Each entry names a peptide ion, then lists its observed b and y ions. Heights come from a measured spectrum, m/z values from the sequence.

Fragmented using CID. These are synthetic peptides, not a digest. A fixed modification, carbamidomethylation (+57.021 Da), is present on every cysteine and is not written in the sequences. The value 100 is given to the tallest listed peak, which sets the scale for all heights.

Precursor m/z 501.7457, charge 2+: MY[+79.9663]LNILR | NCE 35
628.414 : 100 <y5>,
375.077 : 73 <b2>,
288.203 : 42 <y2>,
871.444 : 37 <y6>,
515.330 : 36 <y4>,
488.161 : 21 <b3>,
715.288 : 21 <b5>,
401.287 : 19 <y3>,
602.204 : 16 <b4>,
175.119 : 12 <y1>,
828.373 : 7 <b6>

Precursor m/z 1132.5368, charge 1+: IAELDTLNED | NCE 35
999.499 : 100 <b9>,
756.414 : 44 <b7>,
870.457 : 25 <b8>,
643.330 : 18 <b6>,
819.373 : 9 <y7>,
948.416 : 8 <y8>,
542.282 : 6 <b5>,
591.262 : 6 <y5>,
706.289 : 5 <y6>,
1019.453 : 3 <y9>,
377.130 : 2 <y3>,
427.255 : 2 <b4>

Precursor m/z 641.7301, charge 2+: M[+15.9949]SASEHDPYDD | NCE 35
575.211 : 100 <b10(2+)>,
624.215 : 31 <y5>,
1034.388 : 20 <b9>,
509.188 : 17 <y4>,
774.272 : 14 <b7>,
517.698 : 10 <b9(2+)>,
249.072 : 8 <y2>,
977.348 : 8 <y8>,
235.075 : 5 <b2>,
1048.385 : 5 <y9>,
306.112 : 3 <b3>,
659.245 : 3 <b6>,
890.316 : 3 <y7>,
412.135 : 2 <y3>,
568.212 : 2 <y10(2+)>,
761.274 : 2 <y6>,
871.325 : 2 <b8>,
387.640 : 1 <b7(2+)>,
393.144 : 1 <b4>,
436.166 : 1 <b8(2+)>,
524.696 : 1 <y9(2+)>

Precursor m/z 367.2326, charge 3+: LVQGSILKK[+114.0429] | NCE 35
444.269 : 100 <y7(2+)>,
493.803 : 38 <y8(2+)>,
213.160 : 30 <b2>,
380.240 : 9 <y6(2+)>,
341.218 : 8 <b3>,
502.335 : 8 <y3>,
389.251 : 6 <y2>,
261.156 : 3 <y1>,
485.272 : 3 <b5>,
308.213 : 2 <y4(2+)>,
615.419 : 2 <y4>,
251.671 : 1 <y3(2+)>,
759.472 : 1 <y6>

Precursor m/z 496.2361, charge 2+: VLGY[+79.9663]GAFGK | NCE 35
779.312 : 100 <y7>,
213.160 : 17 <b2>,
446.702 : 16 <y8(2+)>,
479.261 : 6 <y5>,
892.396 : 5 <y8>,
722.291 : 3 <y6>,
204.134 : 2 <y2>,
351.203 : 2 <y3>,
390.160 : 2 <y7(2+)>,
513.211 : 2 <b4>,
788.338 : 2 <b7>,
270.181 : 1 <b3>,
641.269 : 1 <b6>

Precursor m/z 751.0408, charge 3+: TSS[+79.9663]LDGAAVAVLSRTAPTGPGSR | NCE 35
671.347 : 100 <y7>,
712.255 : 80 <b7>,
891.977 : 73 <y19(2+)>,
834.463 : 61 <y18(2+)>,
770.434 : 59 <y16(2+)>,
685.381 : 58 <y14(2+)>,
734.915 : 48 <y15(2+)>,
948.518 : 44 <y20(2+)>,
1032.018 : 31 <y21(2+)>,
600.328 : 28 <y12(2+)>,
649.862 : 23 <y13(2+)>,
584.196 : 22 <b5>,
543.786 : 19 <y11(2+)>,
742.384 : 18 <y8>,
336.177 : 16 <y7(2+)>,
790.888 : 14 <b16(2+)>,
371.696 : 13 <y8(2+)>,
704.845 : 12 <b14(2+)>,
843.432 : 12 <y9>,
500.270 : 11 <y10(2+)>,
641.218 : 10 <b6>,
882.360 : 10 <b9>,
805.952 : 9 <y17(2+)>,
473.247 : 7 <y5>,
1075.534 : 6 <y22(2+)>,
574.294 : 5 <y6>,
783.292 : 5 <b8>,
1039.002 : 5 <b22(2+)>,
1052.466 : 5 <b11>,
469.169 : 4 <b4>,
839.414 : 4 <b17(2+)>,
953.398 : 4 <b10>,
995.486 : 4 <b21(2+)>,
287.651 : 3 <y6(2+)>,
356.085 : 3 <b3>,
416.225 : 3 <y4>,
755.369 : 3 <b15(2+)>,
889.938 : 3 <b18(2+)>,
999.533 : 3 <y10>,
1252.582 : 3 <b13>,
422.220 : 2 <y9(2+)>,
918.449 : 1 <b19(2+)>